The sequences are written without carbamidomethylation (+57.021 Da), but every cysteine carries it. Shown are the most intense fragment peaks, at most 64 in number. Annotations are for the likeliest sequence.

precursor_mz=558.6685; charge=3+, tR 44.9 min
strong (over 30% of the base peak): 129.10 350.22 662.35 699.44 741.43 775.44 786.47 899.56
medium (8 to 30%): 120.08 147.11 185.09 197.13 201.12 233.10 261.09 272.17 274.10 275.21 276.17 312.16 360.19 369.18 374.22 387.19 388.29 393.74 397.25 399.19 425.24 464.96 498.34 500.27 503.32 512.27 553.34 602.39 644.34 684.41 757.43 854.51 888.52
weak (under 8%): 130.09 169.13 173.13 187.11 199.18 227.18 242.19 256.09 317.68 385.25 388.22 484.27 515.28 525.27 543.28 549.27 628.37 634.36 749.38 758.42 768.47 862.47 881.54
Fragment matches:
120.08	imm F
129.10	y1-H2O
130.09	y1-NH3
147.11	y1
169.13	internal-PV-CO
173.13	internal-LS-CO
185.09	internal-SP
197.13	internal-PV
199.18	internal-LI-CO
201.12	internal-LS
227.18	internal-LI
242.19	internal-IK
256.09	internal-N(deam)GT-H2O
274.10	internal-N(deam)GT
275.21	y2
276.17	b2
312.16	internal-PVD
350.22	y6^2+
387.19	internal-N(deam)GTL
388.22	b7^2+
388.29	y3
393.74	y7^2+
397.25	internal-LSPV
399.19	internal-SPVD
425.24	internal-PVDI
503.32	y4
549.27	b5
553.34	internal-PVDIK
602.39	y5
634.36	a6
644.34	b6-H2O
662.35	b6
699.44	y6
757.43	b7-H2O
768.47	y7-H2O
775.44	b7
786.47	y7
881.54	y8-H2O
888.52	b8
899.56	y8
Leading candidate: FKN(deam)GTLILSPVDIKK (99%)
Mods: deamidation on N3
Calculated monoisotopic mass: 1672.9764 Da
Share of listed intensity explained: 77%
Cleavages seen: 11 of 14
From protein: 40S small subunit processome assembly factor 1 (FSAF1, Q8NDD1)
Residues: 271-285
Protein's organism: Homo sapiens
Observed mass: 1672.984 Da
Order taken from the database: F1-K2, N3-T5

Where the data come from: Organism(s): Homo sapiens. Digestion: trypsin. Fragmentation = HCD.